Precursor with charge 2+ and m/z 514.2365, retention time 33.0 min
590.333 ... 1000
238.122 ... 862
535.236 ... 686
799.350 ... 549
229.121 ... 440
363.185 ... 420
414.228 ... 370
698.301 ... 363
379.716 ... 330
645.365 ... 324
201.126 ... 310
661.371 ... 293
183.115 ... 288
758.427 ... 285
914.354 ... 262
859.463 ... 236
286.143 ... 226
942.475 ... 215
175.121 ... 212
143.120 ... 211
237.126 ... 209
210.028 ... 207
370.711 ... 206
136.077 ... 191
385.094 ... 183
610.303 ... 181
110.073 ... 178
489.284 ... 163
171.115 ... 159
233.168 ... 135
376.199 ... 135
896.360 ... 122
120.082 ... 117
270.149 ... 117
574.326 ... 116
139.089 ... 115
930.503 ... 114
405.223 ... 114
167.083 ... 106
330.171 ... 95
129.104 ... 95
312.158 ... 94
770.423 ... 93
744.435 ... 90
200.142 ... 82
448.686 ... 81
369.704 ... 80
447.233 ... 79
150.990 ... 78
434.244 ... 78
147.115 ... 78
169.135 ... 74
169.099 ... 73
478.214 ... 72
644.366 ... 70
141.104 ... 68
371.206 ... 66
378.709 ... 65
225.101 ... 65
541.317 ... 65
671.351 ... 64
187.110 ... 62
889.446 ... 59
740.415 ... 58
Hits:
1. LDTYGDGMR 99%
Theoretical neutral mass: 1026.4440 Da
Order not fixed by the main ion series: L1-D2, G7-M8
Labelled peaks: immonium Y = 136.077; y1 = 175.121; a2 = 201.126; b2 = 229.121; b3-H2O = 312.158; b3 = 330.171; y3 = 363.185; y8-H2O++ = 448.686; y4 = 478.214; y5 = 535.236; y6 = 698.301; y7 = 799.350; y8-H2O = 896.360

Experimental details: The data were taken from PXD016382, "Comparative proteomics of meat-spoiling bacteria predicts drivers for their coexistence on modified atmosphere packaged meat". Conditions of this sample: material: bacterial cells; medium: meat simulation medium; time: exponential growth phase. Protein digestion was performed with trypsin. Precursors were fragmented using HCD; instrument: Q Exactive HF-X.